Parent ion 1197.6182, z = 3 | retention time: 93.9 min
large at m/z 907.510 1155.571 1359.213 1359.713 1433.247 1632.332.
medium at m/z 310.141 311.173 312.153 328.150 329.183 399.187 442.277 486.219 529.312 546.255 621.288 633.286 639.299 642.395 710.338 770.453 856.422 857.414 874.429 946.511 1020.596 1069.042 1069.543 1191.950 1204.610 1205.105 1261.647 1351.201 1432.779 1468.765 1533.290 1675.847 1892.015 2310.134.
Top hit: QLSPTEAFPVLVGDMDNSGSLNAQVIHQLSPGLR
Confidence in the match: probable, 90%
Modified residues: none; Chemical formula: C156H252N44O51S; Precursor neutral mass: 3589.833 Da; Order not fixed by the main ion series: Q1-S3, P4-F8, P9-L11, V12-D14, M15-L21, N22-V25, P31-R34
Fragment ions: y4 at 442.277 | y5 at 529.312 | y6 at 642.395 | y7 at 770.453 | y8 at 907.510 | y9 at 1020.596 | y13 at 1432.779 | y20++ at 1069.042 | y23++ at 1204.610 | y26++ at 1359.213 | b3 at 329.183 | b8 at 874.429 | b3-H2O at 311.173 | b3-NH3 at 312.153 | b6-NH3 at 639.299 | b7-NH3 at 710.338 | b8-H2O at 856.422 | b8-NH3 at 857.414 | prec-NH3+++ at 1191.950 | int. PTE-H2O at 310.141 | int. PTE at 328.150 | int. PTEA at 399.187 | int. PTEAF at 546.255 | y20++ 13C at 1069.543 | y23++ 13C at 1205.105

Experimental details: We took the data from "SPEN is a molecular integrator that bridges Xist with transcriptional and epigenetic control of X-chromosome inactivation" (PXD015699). Sampled organism(s): Mus musculus. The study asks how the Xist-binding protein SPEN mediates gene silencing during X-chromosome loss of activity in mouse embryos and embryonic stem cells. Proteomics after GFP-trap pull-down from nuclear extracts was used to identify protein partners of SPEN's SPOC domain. The sample: material: nuclear extract; extract: GFP-trap immunoprecipitate. Proteins were proteolysed with trypsin. Data were collected with HCD fragmentation on Q Exactive HF-X.